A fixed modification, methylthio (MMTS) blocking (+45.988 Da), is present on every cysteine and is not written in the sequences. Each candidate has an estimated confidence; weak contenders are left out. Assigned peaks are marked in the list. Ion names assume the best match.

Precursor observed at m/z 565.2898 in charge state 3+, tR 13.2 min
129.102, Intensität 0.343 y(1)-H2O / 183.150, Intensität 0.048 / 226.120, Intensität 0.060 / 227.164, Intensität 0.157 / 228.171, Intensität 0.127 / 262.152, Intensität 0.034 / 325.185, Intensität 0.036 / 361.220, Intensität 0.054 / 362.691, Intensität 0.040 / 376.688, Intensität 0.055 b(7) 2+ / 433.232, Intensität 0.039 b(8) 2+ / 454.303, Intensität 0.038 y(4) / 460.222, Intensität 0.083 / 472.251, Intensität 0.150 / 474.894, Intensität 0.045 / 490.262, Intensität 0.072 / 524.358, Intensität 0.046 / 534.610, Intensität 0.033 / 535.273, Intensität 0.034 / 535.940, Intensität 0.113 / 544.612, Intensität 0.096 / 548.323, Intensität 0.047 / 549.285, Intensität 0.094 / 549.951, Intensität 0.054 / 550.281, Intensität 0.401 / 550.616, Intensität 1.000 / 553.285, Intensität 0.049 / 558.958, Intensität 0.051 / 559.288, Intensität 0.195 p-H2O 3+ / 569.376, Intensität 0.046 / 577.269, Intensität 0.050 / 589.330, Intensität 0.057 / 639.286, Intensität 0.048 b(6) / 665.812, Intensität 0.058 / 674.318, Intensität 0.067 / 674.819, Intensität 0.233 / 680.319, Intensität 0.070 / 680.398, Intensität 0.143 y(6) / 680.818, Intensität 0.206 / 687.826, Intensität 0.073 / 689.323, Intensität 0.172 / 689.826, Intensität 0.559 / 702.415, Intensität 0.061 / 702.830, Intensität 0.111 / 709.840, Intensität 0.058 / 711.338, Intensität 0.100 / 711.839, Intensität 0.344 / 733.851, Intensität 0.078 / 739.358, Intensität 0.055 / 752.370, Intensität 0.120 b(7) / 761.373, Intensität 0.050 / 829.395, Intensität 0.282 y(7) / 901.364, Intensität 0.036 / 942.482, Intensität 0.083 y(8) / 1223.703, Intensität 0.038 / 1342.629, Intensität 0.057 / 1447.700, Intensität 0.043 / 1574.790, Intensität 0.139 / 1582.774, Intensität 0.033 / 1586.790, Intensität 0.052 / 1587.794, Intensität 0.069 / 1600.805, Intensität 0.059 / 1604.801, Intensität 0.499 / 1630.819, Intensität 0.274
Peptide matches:
1. HKDSGNIICPEPLPK	90%
PTMs: only the fixed ones
Molecular formula: C73H120N20O22S2
Monoisotopic mass: 1692.8327 Da
Error: +8.7 ppm
From protein: Flagellum targeting protein kharon1 (Tb10.6k15.1500, Q38A80)
Position in protein: 193-207
Protein's organism: Trypanosoma brucei

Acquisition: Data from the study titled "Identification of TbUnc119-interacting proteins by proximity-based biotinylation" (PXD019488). The sample comes from Trypanosoma brucei. Experimental condition: strain: procyclic form; material: cells; genotype: N-terminal BioID2 fusion of TbUnc119 (3HA-BioID2-TbUnc119), cumate-inducible; treatment: proximity biotinylation bait: TbUnc119; extract: streptavidin affinity-purified biotinylated proteins, on-bead trypsin digest. Cleaved with trypsin. Acquired on TripleTOF 5600.